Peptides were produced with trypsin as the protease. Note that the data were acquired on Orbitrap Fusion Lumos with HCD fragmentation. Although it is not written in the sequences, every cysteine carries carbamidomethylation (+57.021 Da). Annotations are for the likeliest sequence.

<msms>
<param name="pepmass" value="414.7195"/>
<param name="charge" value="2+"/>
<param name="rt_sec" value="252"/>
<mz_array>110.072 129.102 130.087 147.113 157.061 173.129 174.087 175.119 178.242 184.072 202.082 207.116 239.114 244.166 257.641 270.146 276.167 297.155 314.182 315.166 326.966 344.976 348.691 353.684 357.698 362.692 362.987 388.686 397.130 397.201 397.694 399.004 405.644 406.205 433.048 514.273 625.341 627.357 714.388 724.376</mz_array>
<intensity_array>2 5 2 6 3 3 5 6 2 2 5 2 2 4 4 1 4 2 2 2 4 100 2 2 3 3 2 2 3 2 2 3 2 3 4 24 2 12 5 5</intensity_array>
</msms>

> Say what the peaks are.
y1 175.119
y2 276.167
y4 514.273
y4^2+ 257.641
y5 627.357
y5^2+ 314.182
y6 714.388
y6^2+ 357.698
b2 202.082
b3 315.166
y6-H2O^2+ 348.691
b2-H2O 184.072
b3-H2O 297.155
a2 174.087
p-NH3^2+ 406.205
Imm-H 110.072

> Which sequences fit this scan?
NSLTHTR
Match probability: 99%

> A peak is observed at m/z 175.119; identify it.
At m/z 175.119 the ion is y1, which denotes the last residue (R), charge 1+.

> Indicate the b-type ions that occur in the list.
b2 and b3.